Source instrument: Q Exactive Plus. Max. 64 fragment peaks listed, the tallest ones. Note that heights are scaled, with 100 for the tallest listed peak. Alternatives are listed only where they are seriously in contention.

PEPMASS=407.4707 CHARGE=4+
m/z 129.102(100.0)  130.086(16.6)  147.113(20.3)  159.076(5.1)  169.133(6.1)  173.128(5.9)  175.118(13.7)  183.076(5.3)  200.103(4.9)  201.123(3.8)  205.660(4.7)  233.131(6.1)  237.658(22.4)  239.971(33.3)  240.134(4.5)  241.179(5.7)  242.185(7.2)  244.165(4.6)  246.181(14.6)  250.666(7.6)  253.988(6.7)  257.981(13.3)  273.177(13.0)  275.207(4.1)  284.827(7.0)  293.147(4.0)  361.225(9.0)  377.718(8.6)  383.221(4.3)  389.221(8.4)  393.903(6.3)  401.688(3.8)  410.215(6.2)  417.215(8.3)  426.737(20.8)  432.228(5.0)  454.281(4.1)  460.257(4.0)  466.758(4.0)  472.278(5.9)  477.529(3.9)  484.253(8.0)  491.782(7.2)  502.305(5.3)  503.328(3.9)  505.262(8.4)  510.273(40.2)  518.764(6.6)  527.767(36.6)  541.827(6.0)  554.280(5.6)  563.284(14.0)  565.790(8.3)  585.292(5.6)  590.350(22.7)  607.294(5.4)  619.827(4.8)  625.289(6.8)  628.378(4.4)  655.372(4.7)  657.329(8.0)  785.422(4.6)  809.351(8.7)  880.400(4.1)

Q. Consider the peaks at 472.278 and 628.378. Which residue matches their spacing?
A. Subtraction gives 156.100, which matches the residue mass of arginine (R) (156.101).

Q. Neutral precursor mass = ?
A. 1625.854 Da, where the mass equals 4 times (m/z − 1.00728).

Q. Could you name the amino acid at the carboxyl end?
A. Lysine, symbol K.

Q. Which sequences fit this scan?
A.
* IKM(ox)IASDSHRPEVK [0.99]

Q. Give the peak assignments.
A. y1-H2O+ at 129.102 | y9++ at 527.767 | y7++ at 426.737 | y1+ at 147.113 | y1-NH3+ at 130.086 | y2+ at 246.181 | y10++ at 563.284 | a3+ at 361.225 | y13+++ at 505.262 | b3+ at 389.221 | y8++ at 484.253 | b2+ at 242.185 | y7+++ at 284.827 | y9-H2O++ at 518.764 | y4+ at 472.278 | y10-H2O++ at 554.280 | b4+ at 502.305 | y11++ at 619.827 | y5+ at 628.378 | y6++ at 383.221 | internal-KM(ox)IA at 460.257

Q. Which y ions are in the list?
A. y1, y2, y4, y5, y6, y7, y8, y9, y10, y11 and y13.